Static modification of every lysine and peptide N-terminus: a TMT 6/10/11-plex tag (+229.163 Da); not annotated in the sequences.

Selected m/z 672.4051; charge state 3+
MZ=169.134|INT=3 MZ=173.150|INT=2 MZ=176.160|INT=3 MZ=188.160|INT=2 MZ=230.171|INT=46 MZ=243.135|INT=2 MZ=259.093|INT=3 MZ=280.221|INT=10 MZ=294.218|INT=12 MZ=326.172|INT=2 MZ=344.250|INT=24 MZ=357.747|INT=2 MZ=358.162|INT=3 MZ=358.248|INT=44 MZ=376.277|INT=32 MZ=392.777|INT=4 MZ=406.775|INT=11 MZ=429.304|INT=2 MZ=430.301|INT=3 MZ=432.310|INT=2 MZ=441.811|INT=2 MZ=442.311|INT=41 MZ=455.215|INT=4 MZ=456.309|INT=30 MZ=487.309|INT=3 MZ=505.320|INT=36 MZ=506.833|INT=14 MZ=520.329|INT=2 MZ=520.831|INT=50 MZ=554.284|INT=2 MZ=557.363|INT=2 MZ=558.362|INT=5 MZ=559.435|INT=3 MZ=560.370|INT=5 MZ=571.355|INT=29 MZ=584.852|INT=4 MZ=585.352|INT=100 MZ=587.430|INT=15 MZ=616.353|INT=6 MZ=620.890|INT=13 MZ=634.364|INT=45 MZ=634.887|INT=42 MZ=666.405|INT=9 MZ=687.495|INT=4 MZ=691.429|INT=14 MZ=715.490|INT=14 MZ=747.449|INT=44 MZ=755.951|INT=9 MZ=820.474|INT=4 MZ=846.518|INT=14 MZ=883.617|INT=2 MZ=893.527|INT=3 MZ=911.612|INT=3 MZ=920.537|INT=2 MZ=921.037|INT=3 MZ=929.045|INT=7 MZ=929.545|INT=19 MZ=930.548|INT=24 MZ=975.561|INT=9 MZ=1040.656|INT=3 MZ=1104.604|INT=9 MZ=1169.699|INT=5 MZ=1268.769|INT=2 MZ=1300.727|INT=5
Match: KQPVEEVLEEK
Match probability: 99%
Lower-ranked matches: nothing close
Modifications: only the fixed ones
Precursor mass error: +0.8 ppm
Matched intensity: 73%
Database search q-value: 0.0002
Taxon: Drosophila melanogaster
Order not shown by the fragments: none
Fragment assignments:
MZ=169.134|INT=3 [unknown] MZ=173.150|INT=2 [unknown] MZ=176.160|INT=3 [unknown] MZ=188.160|INT=2 [unknown] MZ=230.171|INT=46 [cleaved tag] MZ=243.135|INT=2 [internal LE] MZ=259.093|INT=3 [internal EE] MZ=280.221|INT=10 [unknown] MZ=294.218|INT=12 [b1++] MZ=326.172|INT=2 [internal PVE] MZ=344.250|INT=24 [unknown] MZ=357.747|INT=2 [unknown] MZ=358.162|INT=3 [internal VEE] MZ=358.248|INT=44 [b2++] MZ=376.277|INT=32 [y1] MZ=392.777|INT=4 [unknown] MZ=406.775|INT=11 [b3++] MZ=429.304|INT=2 [unknown] MZ=430.301|INT=3 [unknown] MZ=432.310|INT=2 [unknown] MZ=441.811|INT=2 [unknown] MZ=442.311|INT=41 [unknown] MZ=455.215|INT=4 [internal PVEE] MZ=456.309|INT=30 [b4++] MZ=487.309|INT=3 [y2-H2O] MZ=505.320|INT=36 [y2] MZ=506.833|INT=14 [unknown] MZ=520.329|INT=2 [unknown] MZ=520.831|INT=50 [b5++] MZ=554.284|INT=2 [internal PVEEV] MZ=557.363|INT=2 [unknown] MZ=558.362|INT=5 [unknown] MZ=559.435|INT=3 [a1] MZ=560.370|INT=5 [unknown] MZ=571.355|INT=29 [unknown] MZ=584.852|INT=4 [unknown] MZ=585.352|INT=100 [b6++] MZ=587.430|INT=15 [b1] MZ=616.353|INT=6 [y3-H2O] MZ=620.890|INT=13 [unknown] MZ=634.364|INT=45 [y3] MZ=634.887|INT=42 [b7++] MZ=666.405|INT=9 [precursor-H2O+++] MZ=687.495|INT=4 [a2] MZ=691.429|INT=14 [b8++] MZ=715.490|INT=14 [b2] MZ=747.449|INT=44 [y4] MZ=755.951|INT=9 [b9++] MZ=820.474|INT=4 [b10++] MZ=846.518|INT=14 [y5] MZ=883.617|INT=2 [a4] MZ=893.527|INT=3 [unknown] MZ=911.612|INT=3 [b4] MZ=920.537|INT=2 [unknown] MZ=921.037|INT=3 [unknown] MZ=929.045|INT=7 [unknown] MZ=929.545|INT=19 [unknown] MZ=930.548|INT=24 [unknown] MZ=975.561|INT=9 [y6] MZ=1040.656|INT=3 [b5] MZ=1104.604|INT=9 [y7] MZ=1169.699|INT=5 [b6] MZ=1268.769|INT=2 [b7] MZ=1300.727|INT=5 [y9]

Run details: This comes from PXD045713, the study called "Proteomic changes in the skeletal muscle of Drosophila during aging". Species: Drosophila melanogaster. Recorded for this sample: run type: fraction series; strain: w1118; material: thorax (skeletal muscle), male; mixed conditions: age 1 week and 8 weeks; fraction: 13. The proteins were cleaved with trypsin. Fragmentation: HCD; instrument: Orbitrap Fusion.